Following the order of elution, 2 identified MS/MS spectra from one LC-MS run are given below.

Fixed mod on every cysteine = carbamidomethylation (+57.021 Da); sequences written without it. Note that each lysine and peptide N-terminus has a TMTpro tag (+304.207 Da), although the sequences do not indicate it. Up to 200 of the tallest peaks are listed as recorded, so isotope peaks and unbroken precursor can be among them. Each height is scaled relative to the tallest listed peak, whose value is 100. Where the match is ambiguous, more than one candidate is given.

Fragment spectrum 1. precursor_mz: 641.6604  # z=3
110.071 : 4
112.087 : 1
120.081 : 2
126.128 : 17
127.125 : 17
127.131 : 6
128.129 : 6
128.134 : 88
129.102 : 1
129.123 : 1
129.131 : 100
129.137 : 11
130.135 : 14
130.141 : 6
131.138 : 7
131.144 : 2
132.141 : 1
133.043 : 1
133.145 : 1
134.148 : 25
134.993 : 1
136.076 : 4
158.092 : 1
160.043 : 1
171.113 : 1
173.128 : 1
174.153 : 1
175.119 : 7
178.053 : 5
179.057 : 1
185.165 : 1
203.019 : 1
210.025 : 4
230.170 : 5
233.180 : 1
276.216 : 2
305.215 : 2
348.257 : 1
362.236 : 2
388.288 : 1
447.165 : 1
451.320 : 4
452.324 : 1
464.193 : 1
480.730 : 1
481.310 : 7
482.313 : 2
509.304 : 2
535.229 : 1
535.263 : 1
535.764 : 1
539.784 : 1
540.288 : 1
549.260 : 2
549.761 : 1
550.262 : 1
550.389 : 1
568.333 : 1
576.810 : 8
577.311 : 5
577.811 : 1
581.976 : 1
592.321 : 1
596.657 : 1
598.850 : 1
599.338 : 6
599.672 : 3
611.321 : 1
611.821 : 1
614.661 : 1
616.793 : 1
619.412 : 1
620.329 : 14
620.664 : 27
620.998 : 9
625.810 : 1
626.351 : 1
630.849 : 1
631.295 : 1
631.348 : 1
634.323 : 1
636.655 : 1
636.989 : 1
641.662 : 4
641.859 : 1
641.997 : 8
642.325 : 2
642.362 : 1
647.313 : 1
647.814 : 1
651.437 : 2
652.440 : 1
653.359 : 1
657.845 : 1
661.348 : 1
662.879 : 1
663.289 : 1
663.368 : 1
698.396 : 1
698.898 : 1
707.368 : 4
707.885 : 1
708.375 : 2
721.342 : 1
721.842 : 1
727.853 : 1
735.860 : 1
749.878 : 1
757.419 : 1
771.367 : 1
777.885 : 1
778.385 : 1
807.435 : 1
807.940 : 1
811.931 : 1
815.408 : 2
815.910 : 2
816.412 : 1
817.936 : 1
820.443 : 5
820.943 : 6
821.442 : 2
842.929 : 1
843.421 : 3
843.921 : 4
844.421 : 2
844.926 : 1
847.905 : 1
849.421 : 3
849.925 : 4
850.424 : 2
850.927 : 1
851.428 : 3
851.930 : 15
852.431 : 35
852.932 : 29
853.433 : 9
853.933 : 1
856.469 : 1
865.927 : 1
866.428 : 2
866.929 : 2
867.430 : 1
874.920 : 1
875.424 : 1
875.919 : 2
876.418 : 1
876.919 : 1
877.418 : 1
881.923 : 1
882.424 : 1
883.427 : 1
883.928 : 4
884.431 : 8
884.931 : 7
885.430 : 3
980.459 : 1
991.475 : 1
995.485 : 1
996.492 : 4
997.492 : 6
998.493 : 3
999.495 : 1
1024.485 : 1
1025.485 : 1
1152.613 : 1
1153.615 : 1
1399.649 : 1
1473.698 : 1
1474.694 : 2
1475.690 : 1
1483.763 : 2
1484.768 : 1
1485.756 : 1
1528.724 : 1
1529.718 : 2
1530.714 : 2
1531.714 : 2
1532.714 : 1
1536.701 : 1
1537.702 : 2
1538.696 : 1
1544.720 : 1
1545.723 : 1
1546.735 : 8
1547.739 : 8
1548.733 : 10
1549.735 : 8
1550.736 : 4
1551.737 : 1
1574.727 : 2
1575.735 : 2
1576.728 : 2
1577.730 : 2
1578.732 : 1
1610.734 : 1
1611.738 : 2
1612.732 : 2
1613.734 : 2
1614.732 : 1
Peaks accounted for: [(129.131, "tag reporter"), (128.134, "tag reporter"), (620.664, "p-CH4SO³⁺ 13C"), (134.148, "tag reporter"), (126.128, "tag reporter"), (127.125, "tag reporter"), (620.329, "p-CH4SO³⁺"), (130.135, "tag reporter"), (129.137, "tag reporter"), (620.998, "p-CH4SO³⁺ 13C2"), (641.997, "p³⁺ 13C"), (576.810, "y7²⁺"), (131.138, "tag reporter"), (481.310, "a2"), (175.119, "y1"), (128.129, "tag reporter"), (130.141, "tag reporter"), (127.131, "tag reporter"), (577.311, "y7²⁺ 13C"), (707.368, "b4-CH4SO"), (641.662, "p³⁺"), (642.325, "p³⁺ 13C2"), (120.081, "Imm-F"), (866.428, "b10-NH3²⁺"), (305.215, "cleaved tag"), (131.144, "tag reporter"), (866.929, "b10-NH3²⁺ 13C"), (362.236, "b1"), (708.375, "b4-CH4SO 13C"), (482.313, "a2 13C"), (509.304, "b2"), (132.141, "tag reporter"), (771.367, "b4"), (1152.613, "y7"), (535.229, "y4"), (865.927, "b10-H2O²⁺"), (577.811, "y7²⁺ 13C2"), (663.289, "y5"), (867.430, "b10-NH3²⁺ 13C2"), (112.087, "Imm-R-NH3"), (625.810, "y8-NH3²⁺"), (1545.723, "y10-NH3 13C"), (1153.615, "y7 13C"), (133.145, "tag reporter"), (133.043, "Imm-C(cam)"), (634.323, "y8²⁺"), (630.849, "b6²⁺"), (158.092, "y1-NH3"), (1544.720, "y10-NH3"), (539.784, "y6-NH3²⁺"), (540.288, "y6-NH3²⁺ 13C"), (464.193, "y3"), (631.348, "b6²⁺ 13C"), (447.165, "y3-NH3")]
Likeliest peptide: GFM(ox)DGKQACER, fairly confident
Formula: C68[13C]14H133N19[15N]4O25S2
Calculated monoisotopic mass: 1921.9635 Da
Bonds covered: 8 of 10
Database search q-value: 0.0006
Order not fixed by the main ion series: G5-K6, C9-E10

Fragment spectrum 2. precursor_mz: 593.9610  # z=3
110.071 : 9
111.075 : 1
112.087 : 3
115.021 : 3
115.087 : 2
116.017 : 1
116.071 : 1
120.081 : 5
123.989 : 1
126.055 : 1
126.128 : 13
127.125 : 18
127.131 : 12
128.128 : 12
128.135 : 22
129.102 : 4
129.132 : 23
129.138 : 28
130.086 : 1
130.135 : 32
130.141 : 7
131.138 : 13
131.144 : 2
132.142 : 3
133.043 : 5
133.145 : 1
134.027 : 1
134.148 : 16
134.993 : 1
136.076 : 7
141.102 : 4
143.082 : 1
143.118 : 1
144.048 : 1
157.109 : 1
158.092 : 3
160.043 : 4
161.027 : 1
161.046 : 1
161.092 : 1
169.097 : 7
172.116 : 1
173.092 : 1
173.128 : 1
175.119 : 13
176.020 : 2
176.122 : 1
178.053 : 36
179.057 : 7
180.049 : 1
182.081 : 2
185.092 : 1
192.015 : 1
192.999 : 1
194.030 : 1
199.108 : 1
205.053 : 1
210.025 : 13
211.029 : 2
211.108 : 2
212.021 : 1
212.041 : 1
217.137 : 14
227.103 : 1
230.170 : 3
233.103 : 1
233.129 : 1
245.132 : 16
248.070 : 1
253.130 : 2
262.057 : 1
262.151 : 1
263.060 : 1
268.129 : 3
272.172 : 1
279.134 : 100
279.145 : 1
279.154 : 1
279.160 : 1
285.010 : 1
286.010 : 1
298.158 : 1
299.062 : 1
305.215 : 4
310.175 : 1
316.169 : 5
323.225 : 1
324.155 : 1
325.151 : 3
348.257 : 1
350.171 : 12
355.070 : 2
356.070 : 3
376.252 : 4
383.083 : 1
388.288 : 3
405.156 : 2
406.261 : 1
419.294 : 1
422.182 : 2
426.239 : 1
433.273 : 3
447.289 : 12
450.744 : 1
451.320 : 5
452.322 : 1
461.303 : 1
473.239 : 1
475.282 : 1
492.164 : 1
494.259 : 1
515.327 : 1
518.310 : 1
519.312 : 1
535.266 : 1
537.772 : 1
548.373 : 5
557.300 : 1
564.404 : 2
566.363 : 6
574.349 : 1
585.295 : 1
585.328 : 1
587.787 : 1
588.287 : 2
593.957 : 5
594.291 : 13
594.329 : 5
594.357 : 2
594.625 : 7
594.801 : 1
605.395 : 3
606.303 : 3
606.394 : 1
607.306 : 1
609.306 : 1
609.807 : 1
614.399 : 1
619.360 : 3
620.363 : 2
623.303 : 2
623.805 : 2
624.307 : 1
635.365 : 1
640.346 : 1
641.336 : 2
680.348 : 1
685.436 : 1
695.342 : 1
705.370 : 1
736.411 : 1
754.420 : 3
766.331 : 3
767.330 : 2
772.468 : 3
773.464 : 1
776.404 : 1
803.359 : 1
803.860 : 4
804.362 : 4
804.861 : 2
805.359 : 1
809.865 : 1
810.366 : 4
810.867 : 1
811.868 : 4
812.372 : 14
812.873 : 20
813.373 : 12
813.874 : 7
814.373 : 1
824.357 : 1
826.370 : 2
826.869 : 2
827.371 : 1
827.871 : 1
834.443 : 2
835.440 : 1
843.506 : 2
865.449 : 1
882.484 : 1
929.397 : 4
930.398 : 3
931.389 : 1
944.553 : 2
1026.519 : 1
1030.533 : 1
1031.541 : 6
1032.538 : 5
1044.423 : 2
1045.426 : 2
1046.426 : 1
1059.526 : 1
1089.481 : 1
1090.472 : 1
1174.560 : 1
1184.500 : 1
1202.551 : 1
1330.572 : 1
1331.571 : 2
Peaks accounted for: [(130.135, "tag reporter"), (129.138, "tag reporter"), (129.132, "tag reporter"), (128.135, "tag reporter"), (127.125, "tag reporter"), (134.148, "tag reporter"), (175.119, "y1"), (126.128, "tag reporter"), (131.138, "tag reporter"), (128.128, "tag reporter"), (127.131, "tag reporter"), (130.141, "tag reporter"), (136.076, "Imm-Y"), (133.043, "Imm-C(cam)"), (120.081, "Imm-F"), (593.957, "p³⁺"), (929.397, "y7"), (305.215, "cleaved tag"), (606.303, "y5"), (433.273, "b1"), (158.092, "y1-NH3"), (132.142, "tag reporter"), (766.331, "y6"), (112.087, "Imm-R-NH3"), (930.398, "y7 13C"), (131.144, "tag reporter"), (1044.423, "y8"), (623.805, "b7²⁺ 13C"), (1045.426, "y8 13C"), (405.156, "y3-NH3"), (623.303, "b7²⁺"), (834.443, "b4-NH3"), (588.287, "p-NH3³⁺"), (767.330, "y6 13C"), (422.182, "y3"), (535.266, "y4"), (262.151, "y2"), (587.787, "b6²⁺"), (1046.426, "y8 13C2"), (607.306, "y5 13C"), (624.307, "b7²⁺ 13C2"), (426.239, "b4²⁺"), (176.122, "y1 13C"), (1330.572, "y10-NH3"), (133.145, "tag reporter"), (835.440, "b4-NH3 13C"), (1174.560, "b6"), (157.109, "y1-H2O")]
Likeliest peptide: QFRDYCAICSR, fairly confident
Formula: C69[13C]7H119N21[15N]2O22S2
Calculated monoisotopic mass: 1778.8517 Da
Bonds covered: 9 of 10
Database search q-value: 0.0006
Order not fixed by the main ion series: F2-R3

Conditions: Species in the dataset: Acyrthosiphon pisum and Mus musculus. The study introduces SDC-ACE, an enrichment method for S-palmitoylated peptides based on their co-precipitation with sodium deoxycholate under acidic conditions. It is applied to mouse brain, to six mouse tissues compared by TMTpro labelling, and to brains of diabetic db/db mice versus wild type. The sample: material: tissue membrane protein fraction (pooled TMT mix of six tissues); tmt channels: kidney, heart, brain, liver, brown adipose tissue, white adipose tissue (2 replicates each), tissue mixture; extract: SDC-ACE enriched de-palmitoylated peptides; method: TMTpro labelling, high pH RP fractionation, Orbitrap Exploris 480, HCD; fraction: high pH fraction 04. For digestion, trypsin was used. Fragmentation was done with HCD.